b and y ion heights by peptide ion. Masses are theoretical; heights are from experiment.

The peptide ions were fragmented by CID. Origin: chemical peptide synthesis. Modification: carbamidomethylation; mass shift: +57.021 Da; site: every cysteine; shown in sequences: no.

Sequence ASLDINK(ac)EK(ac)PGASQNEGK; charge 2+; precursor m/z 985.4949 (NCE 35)
447.220=20 [y4] 500.271=10 [b5] 575.278=10 [y5] 614.314=10 [b6] 662.310=110 [y6] 733.348=20 [y7] 735.863=20 [y13++] 784.420=40 [b7]
790.369=30 [y8] 792.405=30 [y14++] 849.918=10 [y15++] 883.931=20 [b16++] 887.422=1000 [y9] 906.460=20 [y16++] 913.463=50 [b8] 1057.527=180 [y10]
1083.568=320 [b9] 1186.570=100 [y11] 1308.679=70 [b12] 1356.675=50 [y12] 1395.711=10 [b13] 1470.718=80 [y13] 1523.770=20 [b14] 1637.813=10 [b15]
1766.856=20 [b16]

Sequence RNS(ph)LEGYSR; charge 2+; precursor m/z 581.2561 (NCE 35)
175.119=40 [y1] 262.151=140 [y2] 271.151=370 [b2] 306.143=10 [y5++] 340.642=810 [b5++] 425.214=140 [y3] 438.150=80 [b3] 482.236=1000 [y4]
503.206=40 [y8++] 551.234=70 [b4] 611.278=370 [y5] 680.276=430 [b5] 724.362=990 [y6] 737.298=100 [b6] 891.361=370 [y7] 900.361=180 [b7]
987.393=20 [b8] 1005.404=70 [y8]

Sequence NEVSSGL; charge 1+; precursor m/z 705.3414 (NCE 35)
244.093=240 [b2] 276.155=40 [y3] 343.161=1000 [b3] 363.187=260 [y4] 430.193=440 [b4] 462.256=500 [y5] 517.225=180 [b5] 574.247=350 [b6]
591.298=50 [y6]

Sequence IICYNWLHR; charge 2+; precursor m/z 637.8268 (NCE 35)
227.175=50 [b2] 312.178=170 [y2] 387.206=120 [b3] 425.262=130 [y3] 444.727=10 [y6++] 524.743=1000 [y7++] 550.269=20 [b4] 581.285=230 [y8++]
611.341=140 [y4] 664.312=20 [b5] 725.384=210 [y5] 850.392=30 [b6] 888.448=310 [y6] 963.476=20 [b7] 1048.478=480 [y7] 1100.535=110 [b8]
1161.562=10 [y8]

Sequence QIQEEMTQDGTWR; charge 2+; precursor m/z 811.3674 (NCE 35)
361.198=250 [y2] 370.208=107 [b3] 432.204=36 [y7++] 462.246=107 [y3] 499.251=71 [b4] 519.267=643 [y4] 562.245=107 [y9++] 628.294=179 [b5]
634.294=857 [y5] 690.796=286 [y11++] 747.338=536 [y12++] 759.334=143 [b6] 762.353=464 [y6] 860.382=107 [b7] 863.401=1000 [y7] 988.440=179 [b8]
994.441=821 [y8] 1103.467=250 [b9] 1123.484=428 [y9] 1160.489=36 [b10] 1252.526=357 [y10] 1261.536=107 [b11] 1380.585=357 [y11] 1447.616=71 [b12]

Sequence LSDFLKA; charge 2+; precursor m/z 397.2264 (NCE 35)
201.123=370 [b2] 218.150=80 [y2] 316.150=70 [b3] 331.234=80 [y3] 352.703=150 [b6++] 463.219=70 [b4] 478.302=160 [y4] 576.303=180 [b5]
593.329=1000 [y5] 680.361=450 [y6] 704.398=80 [b6]

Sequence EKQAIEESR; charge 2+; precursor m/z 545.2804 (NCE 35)
175.119=70 [y1] 258.145=110 [b2] 262.151=390 [y2] 317.164=10 [y5++] 350.187=60 [b6++] 352.682=20 [y6++] 386.203=350 [b3] 391.194=280 [y3]
416.712=110 [y7++] 457.241=120 [b4] 458.225=50 [b8++] 480.759=340 [y8++] 520.236=820 [y4] 570.325=80 [b5] 633.320=540 [y5] 699.367=50 [b6]
704.357=790 [y6] 828.410=140 [b7] 832.416=1000 [y7] 915.442=70 [b8] 960.511=10 [y8]

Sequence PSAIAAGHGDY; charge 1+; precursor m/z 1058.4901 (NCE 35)
369.213=10 [b4] 440.250=20 [b5] 491.188=230 [y4] 511.287=70 [b6] 548.210=240 [y5] 568.309=50 [b7] 619.247=380 [y6] 690.284=450 [y7]
705.368=810 [b8] 762.389=310 [b9] 803.368=160 [y8] 874.405=180 [y9] 877.416=1000 [b10] 961.437=70 [y10]

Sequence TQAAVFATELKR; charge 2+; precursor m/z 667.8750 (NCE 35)
230.114=130 [b2] 301.151=140 [b3] 303.214=50 [y2] 359.216=20 [y6++] 372.188=100 [b4] 416.298=60 [y3] 432.751=30 [y7++] 471.256=70 [b5]
482.285=30 [y8++] 517.803=120 [y9++] 545.341=120 [y4] 553.322=430 [y10++] 580.819=30 [b11++] 617.351=70 [y11++] 618.325=60 [b6] 646.388=260 [y5]
689.362=20 [b7] 717.425=330 [y6] 790.409=10 [b8] 864.494=1000 [y7] 919.452=20 [b9] 963.562=390 [y8] 1032.536=40 [b10] 1034.599=260 [y9]
1105.636=430 [y10] 1160.631=60 [b11]

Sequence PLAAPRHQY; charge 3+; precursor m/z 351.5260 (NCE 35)
182.081=120 [y1] 211.144=220 [b2] 282.181=130 [b3] 303.690=20 [b6++] 310.140=120 [y2] 372.219=500 [b7++] 386.198=80 [y6++] 421.717=1000 [y7++]
436.248=310 [b8++] 447.199=20 [y3] 478.259=690 [y8++] 606.372=20 [b6] 700.353=60 [y5] 743.431=20 [b7]

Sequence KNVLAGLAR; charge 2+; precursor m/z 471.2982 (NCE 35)
175.119=80 [y1] 208.634=50 [y4++] 243.145=60 [b2] 244.153=10 [y5++] 246.156=30 [y2] 342.214=100 [b3] 350.229=20 [y7++] 359.240=70 [y3]
384.242=10 [b8++] 407.251=20 [y8++] 416.262=330 [y4] 455.298=160 [b4] 487.299=460 [y5] 526.335=100 [b5] 583.356=20 [b6] 600.383=610 [y6]
696.440=30 [b7] 699.451=460 [y7] 767.477=40 [b8] 813.494=1000 [y8]

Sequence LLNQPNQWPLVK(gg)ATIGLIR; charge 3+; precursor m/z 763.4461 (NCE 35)
227.175=30 [b2] 288.203=40 [y2] 341.218=80 [b3] 372.242=20 [y7++] 401.287=50 [y3] 458.309=220 [y4] 469.277=190 [b4] 493.311=120 [y8++]
542.846=150 [y9++] 566.330=30 [b5] 571.393=150 [y5] 599.388=80 [y10++] 647.914=640 [y11++] 672.440=270 [y6] 680.373=40 [b6] 740.954=210 [y12++]
743.477=320 [y7] 773.430=30 [b12++] 804.983=40 [y13++] 808.431=80 [b7] 808.949=80 [b13++] 859.473=40 [b14++] 862.004=50 [y14++] 910.531=1000 [y15++]
916.015=50 [b15++] 944.526=40 [b16++] 974.560=110 [y16++] 985.615=190 [y8] 994.510=150 [b8] 1001.068=190 [b17++] 1031.581=190 [y17++] 1057.610=40 [b18++]
1084.684=60 [y9] 1088.124=30 [y18++] 1091.563=10 [b9] 1197.768=20 [y10] 1204.647=50 [b10] 1294.821=100 [y11] 1303.716=70 [b11] 1480.900=10 [y12]

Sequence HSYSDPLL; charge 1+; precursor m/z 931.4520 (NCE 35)
342.239=70 [y3] 388.162=50 [b3] 457.266=50 [y4] 475.194=30 [b4] 544.298=10 [y5] 590.221=1000 [b5] 687.273=10 [b6] 707.361=70 [y6]
794.393=40 [y7] 800.357=240 [b7]

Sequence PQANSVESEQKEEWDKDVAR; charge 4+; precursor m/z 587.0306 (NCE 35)
175.119=10 [y1] 226.119=90 [b2] 294.677=60 [y5++] 297.156=40 [b3] 345.224=100 [y3] 352.190=20 [y6++] 411.199=40 [b4] 445.230=170 [y7++]
460.251=160 [y4] 468.569=40 [y11+++] 498.231=80 [b5] 509.751=90 [y8++] 511.583=10 [y12+++] 540.594=450 [y13+++] 574.273=60 [y9++] 597.299=30 [b6]
616.630=30 [y15+++] 629.290=10 [b16+++] 638.320=90 [y10++] 645.641=100 [y16+++] 664.310=40 [b12++] 667.633=80 [b17+++] 683.656=150 [y17+++] 702.349=100 [y11++]
703.373=70 [y6] 707.335=1000 [y18+++] 726.342=50 [b7] 728.831=60 [b13++] 750.021=150 [y19+++] 766.871=70 [y12++] 810.387=330 [y13++] 874.908=380 [y14++]
879.384=110 [b15++] 889.453=30 [y7] 924.442=50 [y15++] 942.416=10 [b9] 943.432=10 [b16++] 967.958=60 [y16++] 1018.495=20 [y8] 1024.980=20 [y17++]